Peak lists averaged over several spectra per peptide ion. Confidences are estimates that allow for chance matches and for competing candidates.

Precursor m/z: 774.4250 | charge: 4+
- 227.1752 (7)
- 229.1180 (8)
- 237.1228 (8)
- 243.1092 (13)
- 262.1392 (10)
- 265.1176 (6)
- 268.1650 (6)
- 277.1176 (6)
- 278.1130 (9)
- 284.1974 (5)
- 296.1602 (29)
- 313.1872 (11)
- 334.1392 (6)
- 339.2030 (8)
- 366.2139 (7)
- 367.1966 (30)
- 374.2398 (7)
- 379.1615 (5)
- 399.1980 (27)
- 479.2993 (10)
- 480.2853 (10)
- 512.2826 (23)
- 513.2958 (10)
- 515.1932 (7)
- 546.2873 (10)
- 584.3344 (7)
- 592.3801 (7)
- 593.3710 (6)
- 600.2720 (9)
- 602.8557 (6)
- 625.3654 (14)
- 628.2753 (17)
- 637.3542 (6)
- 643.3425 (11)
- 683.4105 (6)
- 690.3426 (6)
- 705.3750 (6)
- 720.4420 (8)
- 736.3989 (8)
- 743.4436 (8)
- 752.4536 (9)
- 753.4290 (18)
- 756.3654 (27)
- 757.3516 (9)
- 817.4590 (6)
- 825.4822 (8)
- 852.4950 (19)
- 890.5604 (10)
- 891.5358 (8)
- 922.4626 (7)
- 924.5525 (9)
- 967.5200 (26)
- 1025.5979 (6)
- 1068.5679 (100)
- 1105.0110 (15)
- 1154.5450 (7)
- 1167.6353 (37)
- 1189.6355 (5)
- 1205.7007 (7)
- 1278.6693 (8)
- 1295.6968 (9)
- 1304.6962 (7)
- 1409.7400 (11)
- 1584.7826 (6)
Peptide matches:
1. QALAILQGLKADVVTYN[Deamidated]QVTDVQILHDK (prob. 90%)
Chemical formula: C138H228N36O44 | Calculated monoisotopic mass: 3093.6710 Da | Explained intensity: 59% | Bonds covered: 11 of 27 | Species: Escherichia coli | Order taken from the database: Q1-L3, A4-N17, D27-K28
Peak assignments:
  262.1392 y2
  399.1980 y3
  512.2826 y4
  625.3654 y5
  753.4290 y6
  852.4950 y7
  967.5200 y8
  1068.5679 y9
  1167.6353 y10
  1295.6968 y11
  313.1872 b3
  736.3989 y6-NH3
  1278.6693 y11-NH3
  296.1602 b3-NH3
  366.2139 b4-H2O
  367.1966 b4-NH3
  479.2993 b5-H2O
  480.2853 b5-NH3
  592.3801 b6-H2O
  593.3710 b6-NH3
  720.4420 b7-H2O
  891.5358 b9-NH3
  602.8557 b12-H2O^2
  752.4536 b15-H2O^2
  227.1752 IL internal
  237.1228 TY-CO internal
  265.1176 TY internal

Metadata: Species: Escherichia coli. For these spectra the fragmentation method was HCD.